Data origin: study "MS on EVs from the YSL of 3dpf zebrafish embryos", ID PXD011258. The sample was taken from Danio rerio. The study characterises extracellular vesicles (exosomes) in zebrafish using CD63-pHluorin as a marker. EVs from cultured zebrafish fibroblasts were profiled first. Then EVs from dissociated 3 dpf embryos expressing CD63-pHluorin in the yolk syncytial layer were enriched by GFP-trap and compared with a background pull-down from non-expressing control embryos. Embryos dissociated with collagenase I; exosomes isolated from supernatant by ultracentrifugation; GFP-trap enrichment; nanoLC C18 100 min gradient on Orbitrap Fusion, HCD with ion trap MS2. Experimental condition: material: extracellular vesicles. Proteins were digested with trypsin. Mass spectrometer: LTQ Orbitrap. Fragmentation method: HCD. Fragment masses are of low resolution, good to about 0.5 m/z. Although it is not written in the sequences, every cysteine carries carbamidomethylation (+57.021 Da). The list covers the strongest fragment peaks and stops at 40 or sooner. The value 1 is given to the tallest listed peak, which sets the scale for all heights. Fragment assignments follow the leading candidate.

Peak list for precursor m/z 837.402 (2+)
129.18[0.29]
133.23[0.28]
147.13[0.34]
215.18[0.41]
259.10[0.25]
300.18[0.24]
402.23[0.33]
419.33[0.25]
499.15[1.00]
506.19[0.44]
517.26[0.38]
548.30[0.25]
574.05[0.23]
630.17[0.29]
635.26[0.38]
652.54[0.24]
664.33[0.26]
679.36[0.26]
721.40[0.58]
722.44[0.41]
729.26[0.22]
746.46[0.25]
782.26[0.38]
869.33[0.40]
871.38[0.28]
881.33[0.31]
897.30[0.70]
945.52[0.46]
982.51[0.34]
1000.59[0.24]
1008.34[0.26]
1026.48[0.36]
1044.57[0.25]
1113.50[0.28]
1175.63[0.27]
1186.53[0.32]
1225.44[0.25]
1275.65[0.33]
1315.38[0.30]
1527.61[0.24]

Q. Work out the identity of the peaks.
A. y(1) +K at 147.13; y(6) at 746.46; y(8) +AK at 945.52; y(9) +V at 1044.57; y(10) +M at 1175.63; b(4) at 499.15; b(5) +M at 630.17; b(6) +V at 729.26; b(10) at 1186.53; b(13) +ELV at 1527.61; y(1)-H2O at 129.18; b(7)-H2O or y(13) 2+ at 782.26

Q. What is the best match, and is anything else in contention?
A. [-17.0265]-QEEEMVAKEEELVK (99%)

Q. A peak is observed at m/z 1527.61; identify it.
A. You are looking at b(13) at m/z 1527.61, which corresponds to the first 13 residues (QEEEMVAKEEELV), charge 1+.

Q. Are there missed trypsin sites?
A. Yes, 1: after K8.

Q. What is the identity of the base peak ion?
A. m/z: 499.15 | Ion: b(4) | Description: the first 4 residues (QEEE), charge 1+